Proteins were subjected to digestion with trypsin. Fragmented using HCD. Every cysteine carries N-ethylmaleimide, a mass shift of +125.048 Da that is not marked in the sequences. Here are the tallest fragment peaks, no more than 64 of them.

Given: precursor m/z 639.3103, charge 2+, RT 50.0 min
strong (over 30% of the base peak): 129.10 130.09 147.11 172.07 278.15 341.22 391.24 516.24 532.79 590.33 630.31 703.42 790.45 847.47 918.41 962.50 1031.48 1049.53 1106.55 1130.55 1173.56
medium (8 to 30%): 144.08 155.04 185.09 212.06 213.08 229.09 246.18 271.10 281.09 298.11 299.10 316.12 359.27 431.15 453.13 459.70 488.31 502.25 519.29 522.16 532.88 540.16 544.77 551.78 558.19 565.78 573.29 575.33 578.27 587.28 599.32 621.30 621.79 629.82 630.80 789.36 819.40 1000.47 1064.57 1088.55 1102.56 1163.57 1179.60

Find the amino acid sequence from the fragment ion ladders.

The precursor ion at m/z 639.3103 carries charge 2+, so its neutral mass is 1276.606 Da.

y ions read from the C-terminal end; the starting point is water plus a proton (19.018):
y1 147.11: +128.09 = K
y2 278.15: +131.04 = M
y3 391.24: +113.09 = L/I
y4 519.29: +128.05 = Q
y5 590.33: +71.04 = A
y6 703.42: +113.09 = L/I
y7 790.45: +87.03 = S
y8 847.47: +57.02 = G
y9 962.50: +115.03 = D
y10 1049.53: +87.03 = S
y11 1106.55: +57.02 = G
y12 1163.57: +57.02 = G
From the final y ion to the whole peptide (MH+): 114.04 = N

b ladder, starting at 1.007 for a proton, read from the N-terminus:
b2 172.07: +171.06 = a gap that fits G + N (order open)
b3 229.09: +57.02 = G
b4 316.12: +87.03 = S
b5 431.15: +115.03 = D
b 1000.47: +569.32 = a gap (residues unknown)
MH+ less water exceeds the last b ion by 259.13, corresponding to a gap that fits K + M (order open)

matched_peptide = NGGSDGSIAQLMK; calculated_mass = 1276.608 Da. The masses do not tell L from I, so that choice is not read from the ladders.

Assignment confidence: confident, 99%
Ion assignments: 129.10 = y1-H2O | 130.09 = y1-NH3 | 144.08 = a2 | 147.11 = y1 | 155.04 = b2-NH3 | 172.07 = b2 | 212.06 = b3-NH3 | 229.09 = b3 | 278.15 = y2 | 298.11 = b4-H2O | 299.10 = b4-NH3 | 316.12 = b4 | 391.24 = y3 | 431.15 = b5 | 519.29 = y4 | 544.77 = y11-H2O^2 | 573.29 = y12-H2O^2 | 590.33 = y5 | 630.31 = prec-H2O^2 | 630.80 = prec-NH3^2 | 703.42 = y6 | 790.45 = y7 | 847.47 = y8 | 962.50 = y9 | 1000.47 = b11 | 1049.53 = y10 | 1088.55 = y11-H2O | 1106.55 = y11 | 1163.57 = y12